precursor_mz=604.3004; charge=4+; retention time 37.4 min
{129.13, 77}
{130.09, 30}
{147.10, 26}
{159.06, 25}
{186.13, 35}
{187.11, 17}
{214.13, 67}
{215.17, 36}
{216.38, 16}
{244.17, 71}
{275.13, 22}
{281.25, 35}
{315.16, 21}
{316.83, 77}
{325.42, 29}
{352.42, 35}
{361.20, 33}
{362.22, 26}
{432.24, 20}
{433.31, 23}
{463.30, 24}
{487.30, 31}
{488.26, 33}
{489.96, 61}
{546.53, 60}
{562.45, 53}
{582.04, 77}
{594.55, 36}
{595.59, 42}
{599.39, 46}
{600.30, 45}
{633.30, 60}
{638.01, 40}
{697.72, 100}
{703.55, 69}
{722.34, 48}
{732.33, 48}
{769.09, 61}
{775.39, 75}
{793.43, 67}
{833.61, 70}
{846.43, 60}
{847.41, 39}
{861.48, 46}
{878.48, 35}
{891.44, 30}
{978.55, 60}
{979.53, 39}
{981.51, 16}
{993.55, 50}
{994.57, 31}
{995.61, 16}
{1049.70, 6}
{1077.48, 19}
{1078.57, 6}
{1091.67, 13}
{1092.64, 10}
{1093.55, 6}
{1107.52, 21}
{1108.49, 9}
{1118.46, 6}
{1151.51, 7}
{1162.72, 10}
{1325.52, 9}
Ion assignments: 147.10 is y1 +K | 275.13 is y2 +Q | 463.30 is y4 +TS | 594.55 is y5 +M | 722.34 is y7 +GA | 793.43 is y8 +A | 978.55 is y10 +GK | 489.96 is y10(2+) | 1091.67 is y11 +I | 546.53 is y11(2+) | 1162.72 is y12 +A | 582.04 is y12(2+) | 703.55 is y14(2+) +DQ | 769.09 is y15(2+) +M | 833.61 is y16(2+) +E | 878.48 is b8 | 129.13 is y1-H2O | 432.24 is b4-H2O | 433.31 is b4-NH3 | 1107.52 is b10-NH3 | 981.51 is a9 | 979.53 is y10 13C | 1092.64 is y11 13C | 1108.49 is b10-NH3 13C
Interpretation: QALHEAVEMDQAIGKAGAMTSQK
Reliability: confident, 99%
Mods: none
Measured neutral mass: 2413.172 Da
Stretches of unproven order: Q1-V7, D10-Q11, G14-K15, G17-A18, T20-S21

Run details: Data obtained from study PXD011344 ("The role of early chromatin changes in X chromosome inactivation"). In terms of species, the sample is from Mus musculus. Recorded for this sample: strain: TX1072 female embryonic stem cell line or derived clone; material: embryonic stem cell nuclear extract; extract: anti-FLAG immunoprecipitation, on-bead digest. The protein sample was treated with trypsin for digestion. Precursors were fragmented using HCD; instrument: Orbitrap Fusion. Expect fragment mass errors of up to 0.5 m/z.